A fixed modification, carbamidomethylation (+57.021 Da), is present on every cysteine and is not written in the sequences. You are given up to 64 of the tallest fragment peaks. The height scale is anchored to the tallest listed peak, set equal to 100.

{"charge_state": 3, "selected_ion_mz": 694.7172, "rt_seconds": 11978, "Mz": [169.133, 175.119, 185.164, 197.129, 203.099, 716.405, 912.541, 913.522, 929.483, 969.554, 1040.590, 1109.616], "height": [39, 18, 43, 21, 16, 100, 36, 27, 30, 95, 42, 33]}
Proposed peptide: VLYDAGPVNLAGPVWLLER (prob. 0.90)
Modifications: none
Molecular formula: C98H152N24O26
Precursor error: -0.6 ppm
Share of listed intensity explained: 85%
Bonds covered: 6 of 18
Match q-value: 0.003
Observed mass: 2081.130 Da
Stretches of unproven order: V1-N9, P13-V14, W15-E18
Assignments: 169.133 = int(PV-CO), 175.119 = y1+, 185.164 = a2+, 197.129 = int(PV), 716.405 = y5+, 912.541 = y7+, 929.483 = b9+, 969.554 = y8+, 1040.590 = y9+

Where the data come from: Recorded for this sample: organism: Trichodesmium; material: colonies of mixed morphology; setting: open ocean surface, subtropical Atlantic; extract: SDS protein extract, tryptic digest. Proteins were proteolysed with trypsin. Note that the instrument was Q Exactive HF.